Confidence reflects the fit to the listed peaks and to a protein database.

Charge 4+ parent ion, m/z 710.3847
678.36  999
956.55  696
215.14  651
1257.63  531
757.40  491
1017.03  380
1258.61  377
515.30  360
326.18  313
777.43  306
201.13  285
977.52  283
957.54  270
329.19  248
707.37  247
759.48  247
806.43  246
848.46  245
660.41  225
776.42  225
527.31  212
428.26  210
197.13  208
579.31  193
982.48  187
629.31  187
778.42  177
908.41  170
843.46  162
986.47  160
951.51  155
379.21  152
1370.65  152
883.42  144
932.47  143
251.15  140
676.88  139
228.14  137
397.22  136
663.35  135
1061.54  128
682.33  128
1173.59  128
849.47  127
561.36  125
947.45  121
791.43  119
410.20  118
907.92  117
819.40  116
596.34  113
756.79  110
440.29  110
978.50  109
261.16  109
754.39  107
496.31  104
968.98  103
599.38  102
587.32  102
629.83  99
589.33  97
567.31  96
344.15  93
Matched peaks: y5 682.33; y7 932.47; y10 1257.63; y10++ 629.31; y12++ 754.39; y17++ 1017.03; y17+++ 678.36; b5 579.31; b6 707.37; b7 806.43; b14++ 791.43
Peptide call: KSYSLQVPSDILHLPVELHDFSWK
Chance of being right: 0.90
Molecular formula: C133H200N32O37 | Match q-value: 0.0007 | Protein match: CUB domain-containing protein 1 (CDCP1, Q9H5V8) | Position in protein: 426-449

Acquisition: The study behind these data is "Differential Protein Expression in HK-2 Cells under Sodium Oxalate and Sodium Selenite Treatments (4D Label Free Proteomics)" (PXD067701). The sample was prepared from Homo sapiens. The peptides come from proteins digested with trypsin. Instrument: Q Exactive (fragmentation by HCD).